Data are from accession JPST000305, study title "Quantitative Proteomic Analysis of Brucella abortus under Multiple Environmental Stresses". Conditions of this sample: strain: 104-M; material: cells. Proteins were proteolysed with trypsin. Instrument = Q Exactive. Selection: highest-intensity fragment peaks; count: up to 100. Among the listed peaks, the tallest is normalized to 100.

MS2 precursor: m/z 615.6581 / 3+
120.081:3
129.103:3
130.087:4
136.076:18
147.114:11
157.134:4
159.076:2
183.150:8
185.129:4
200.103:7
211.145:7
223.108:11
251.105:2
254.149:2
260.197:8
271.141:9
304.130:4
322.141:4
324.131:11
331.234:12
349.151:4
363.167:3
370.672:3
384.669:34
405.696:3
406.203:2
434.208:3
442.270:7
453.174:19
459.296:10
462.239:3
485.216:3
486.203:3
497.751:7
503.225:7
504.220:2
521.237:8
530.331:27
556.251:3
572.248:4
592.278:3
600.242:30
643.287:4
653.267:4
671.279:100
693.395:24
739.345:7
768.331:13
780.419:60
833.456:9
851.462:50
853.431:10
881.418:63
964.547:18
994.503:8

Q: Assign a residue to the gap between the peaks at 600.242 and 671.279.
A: The gap equals 71.037 and corresponds to alanine (A), which has a residue mass of 71.037.

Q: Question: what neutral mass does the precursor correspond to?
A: Take the m/z, subtract 1.00728, multiply what remains by 3, and you get 1843.952 Da.

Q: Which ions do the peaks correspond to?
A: 120.081 is imm(F); 129.103 is y1-H2O; 130.087 is y1-NH3; 136.076 is imm(Y); 147.114 is y1; 157.134 is int(LA-CO); 159.076 is a2; 183.150 is int(PL-CO); 185.129 is int(LA); 200.103 is int(AQ); 211.145 is int(PL); 223.108 is int(SY-CO); 251.105 is int(SY); 260.197 is y2; 271.141 is int(AQA); 304.130 is int(ASY-H2O); 322.141 is int(ASY); 324.131 is b3; 331.234 is y3; 363.167 is int(YAQ); 384.669 is b7²⁺; 442.270 is y4-NH3; 453.174 is b4; 459.296 is y4; 485.216 is int(AHEF); 497.751 is b9²⁺; 530.331 is y5; 572.248 is a5; 600.242 is b5; 643.287 is a6; 653.267 is b6-H2O; 671.279 is b6; 693.395 is y6; 768.331 is b7; 780.419 is y7; 833.456 is y8-H2O; 851.462 is y8; 881.418 is b8; 964.547 is y9; 994.503 is b9

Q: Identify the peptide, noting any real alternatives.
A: DAHEFAPLLASYAQALK (firm)

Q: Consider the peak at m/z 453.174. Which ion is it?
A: The ion at m/z 453.174 is b4, corresponding to the first 4 residues (DAHE), charge 1+.

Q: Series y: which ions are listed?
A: y1, y2, y3, y4, y5, y6, y7, y8 and y9.

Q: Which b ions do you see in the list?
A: b3, b4, b5, b6, b7, b8 and b9.

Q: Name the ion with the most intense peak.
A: The peak at m/z 671.279 is the ion b6, which here means the first 6 residues (DAHEFA), charge 1+.